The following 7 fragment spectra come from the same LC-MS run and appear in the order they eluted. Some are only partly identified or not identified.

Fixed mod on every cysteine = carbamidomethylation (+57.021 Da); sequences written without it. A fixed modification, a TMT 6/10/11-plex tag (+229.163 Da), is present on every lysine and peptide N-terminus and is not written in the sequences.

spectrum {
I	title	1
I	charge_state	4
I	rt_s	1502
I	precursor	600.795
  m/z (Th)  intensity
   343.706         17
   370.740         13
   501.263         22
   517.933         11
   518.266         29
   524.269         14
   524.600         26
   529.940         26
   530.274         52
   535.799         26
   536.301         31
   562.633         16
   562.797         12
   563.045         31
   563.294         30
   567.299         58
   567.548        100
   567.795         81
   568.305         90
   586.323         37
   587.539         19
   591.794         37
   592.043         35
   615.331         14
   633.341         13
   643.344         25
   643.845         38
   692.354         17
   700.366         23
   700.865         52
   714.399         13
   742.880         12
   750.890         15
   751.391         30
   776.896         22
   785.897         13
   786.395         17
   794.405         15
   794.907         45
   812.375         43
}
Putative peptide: TTS[+79.9663]NVSTN[+0.9840]NTTNDHARK
Match probability: 40%
Lower-ranked matches: TTS[+79.9663]NVSTNN[+0.9840]TTNDHARK, probability 15%; TTS[+79.9663]NVSTNNTTNDHARK at M+1, probability 15%; TT[+79.9663]SNVSTNNTTNDHARK at M+1, probability 5%
Fragment annotation for the leading candidate: 370.740: y4^2+; 501.263: y11^3+; 530.274: y12^3+; 535.799: y7^2+; 536.301: y7^2+ isotope; 563.294: y13^3+; 586.323: y8^2+; 615.331: b4-98; 643.344: y9^2+; 643.845: y9^2+ isotope; 692.354: y10-17^2+; 700.865: y10^2+; 714.399: b5-98; 742.880: y11-17^2+; 751.391: y11^2+; 785.897: y12-18^2+; 786.395: y12-17^2+; 794.907: y12^2+; 812.375: b5

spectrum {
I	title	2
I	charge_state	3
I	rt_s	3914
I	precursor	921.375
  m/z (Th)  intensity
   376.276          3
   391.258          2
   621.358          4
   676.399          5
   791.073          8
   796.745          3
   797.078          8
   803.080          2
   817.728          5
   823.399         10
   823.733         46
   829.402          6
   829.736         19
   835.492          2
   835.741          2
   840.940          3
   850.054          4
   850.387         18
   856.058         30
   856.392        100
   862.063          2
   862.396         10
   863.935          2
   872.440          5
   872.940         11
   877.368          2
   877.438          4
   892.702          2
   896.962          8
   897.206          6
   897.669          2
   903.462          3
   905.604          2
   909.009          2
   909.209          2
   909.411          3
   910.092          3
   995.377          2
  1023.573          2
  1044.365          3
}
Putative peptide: no reliable match

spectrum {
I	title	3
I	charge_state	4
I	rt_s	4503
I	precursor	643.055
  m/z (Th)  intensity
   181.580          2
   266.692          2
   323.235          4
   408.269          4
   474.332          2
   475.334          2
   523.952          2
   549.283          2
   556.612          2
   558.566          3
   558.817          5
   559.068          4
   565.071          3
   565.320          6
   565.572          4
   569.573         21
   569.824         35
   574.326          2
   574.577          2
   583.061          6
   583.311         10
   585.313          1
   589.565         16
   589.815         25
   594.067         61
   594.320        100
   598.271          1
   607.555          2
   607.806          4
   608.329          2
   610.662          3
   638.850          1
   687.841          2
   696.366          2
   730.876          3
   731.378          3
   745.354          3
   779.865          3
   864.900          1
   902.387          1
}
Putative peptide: NYLS[+79.9663]DKDDS[+79.9663]TS[+79.9663]IRK
Match probability: 55%
Lower-ranked matches: NYLS[+79.9663]DKDDS[+79.9663]T[+79.9663]SIRK, probability 15%
The site of the modification is ambiguous.
Fragment annotation for the leading candidate: 266.692: y2^2+; 323.235: y3^2+; 408.269: y5-98^2+; 549.283: y7-98^2+; 556.612: y9^3+; 598.271: y7^2+; 638.850: b7-98^2+; 687.841: b7^2+; 696.366: b8-98^2+; 745.354: b8^2+; 779.865: b9-98^2+; 902.387: b5

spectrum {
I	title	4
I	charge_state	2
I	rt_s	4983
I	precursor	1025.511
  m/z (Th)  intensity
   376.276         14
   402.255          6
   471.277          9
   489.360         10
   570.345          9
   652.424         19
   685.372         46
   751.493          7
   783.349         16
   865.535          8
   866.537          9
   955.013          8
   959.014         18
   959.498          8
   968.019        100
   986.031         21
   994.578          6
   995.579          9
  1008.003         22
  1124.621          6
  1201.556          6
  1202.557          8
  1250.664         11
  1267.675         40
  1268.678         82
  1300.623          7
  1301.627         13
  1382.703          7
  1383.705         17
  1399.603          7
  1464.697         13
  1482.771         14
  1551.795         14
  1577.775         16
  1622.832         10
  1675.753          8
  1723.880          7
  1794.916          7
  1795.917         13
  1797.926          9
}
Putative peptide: TAS[+79.9663]VN[+0.9840]GSEENVYLK
Match probability: 90%
Fragment annotation: 376.276: y1; 402.255: b2; 471.277: b3-98; 489.360: y2; 570.345: b4-98; 652.424: y3; 685.372: b5-98; 751.493: y4; 783.349: b5; 865.535: y5; 994.578: y6; 1201.556: b10-98; 1202.557: b10-98 isotope; 1267.675: y9; 1300.623: b11-98; 1382.703: y10

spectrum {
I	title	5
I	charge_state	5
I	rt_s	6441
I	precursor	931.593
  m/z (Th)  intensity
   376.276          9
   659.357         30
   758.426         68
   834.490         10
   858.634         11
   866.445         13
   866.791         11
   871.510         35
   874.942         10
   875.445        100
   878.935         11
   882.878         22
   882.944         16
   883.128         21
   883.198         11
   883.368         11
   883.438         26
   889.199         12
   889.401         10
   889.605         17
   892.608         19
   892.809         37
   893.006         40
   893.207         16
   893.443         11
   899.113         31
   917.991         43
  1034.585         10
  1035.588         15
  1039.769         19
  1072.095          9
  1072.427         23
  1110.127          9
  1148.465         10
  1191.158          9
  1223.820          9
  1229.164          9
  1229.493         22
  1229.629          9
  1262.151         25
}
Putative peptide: unassigned

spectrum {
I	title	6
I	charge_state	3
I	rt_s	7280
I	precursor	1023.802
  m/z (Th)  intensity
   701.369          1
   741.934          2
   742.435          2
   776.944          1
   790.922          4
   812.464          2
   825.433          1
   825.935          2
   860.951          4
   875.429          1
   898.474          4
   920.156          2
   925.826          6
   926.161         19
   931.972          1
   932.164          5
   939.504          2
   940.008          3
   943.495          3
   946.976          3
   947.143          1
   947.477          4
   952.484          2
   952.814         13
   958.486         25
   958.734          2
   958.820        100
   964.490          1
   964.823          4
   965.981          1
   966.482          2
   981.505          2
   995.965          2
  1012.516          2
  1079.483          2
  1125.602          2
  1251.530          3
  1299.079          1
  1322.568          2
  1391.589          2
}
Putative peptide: NVEELES[+79.9663]LKS[+79.9663]AGDT[+79.9663]NNMYK
Match probability: 95%
Fragment annotation: 701.369: b4; 741.934: b9-98^2+; 742.435: b9-98^2+ isotope; 790.922: b9^2+; 825.433: b10-98^2+; 825.935: b10-98^2+ isotope; 860.951: b11-98^2+; 898.474: y5; 943.495: b6; 946.976: b13-98^2+; 947.477: b13-98^2+ isotope; 981.505: y6-98; 995.965: b13^2+; 1012.516: b7-98; 1079.483: y6; 1125.602: b8-98; 1251.530: y8; 1322.568: y9; 1391.589: y10-98

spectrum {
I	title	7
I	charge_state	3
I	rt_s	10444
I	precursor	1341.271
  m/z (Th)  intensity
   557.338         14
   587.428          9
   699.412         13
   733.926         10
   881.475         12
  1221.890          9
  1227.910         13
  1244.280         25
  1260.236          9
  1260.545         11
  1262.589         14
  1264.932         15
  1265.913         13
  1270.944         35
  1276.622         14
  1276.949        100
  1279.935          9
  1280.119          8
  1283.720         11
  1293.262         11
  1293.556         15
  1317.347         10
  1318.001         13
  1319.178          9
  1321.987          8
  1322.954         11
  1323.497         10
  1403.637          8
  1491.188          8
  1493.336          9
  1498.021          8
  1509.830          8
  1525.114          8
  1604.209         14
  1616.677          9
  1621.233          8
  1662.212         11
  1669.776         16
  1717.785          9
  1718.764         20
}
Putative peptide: unidentified

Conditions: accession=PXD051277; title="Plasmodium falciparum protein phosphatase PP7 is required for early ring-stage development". This one is from Plasmodium falciparum 3D7. Sample conditions: strain: 3D7 DiCre PP7-HA:loxP; material: schizonts (saponin-lysed parasite pellet); medium: RPMI 1640 with Albumax II in human erythrocytes; extract: SMOAC phosphopeptide enrichment, basic reversed-phase fractionation; tmt channels: vehicle (DMSO) vs rapamycin-induced PP7 disruption, 5 each; fraction: fraction 4. The sample was digested using trypsin. Which instrument and fragmentation? Orbitrap Eclipse and CID.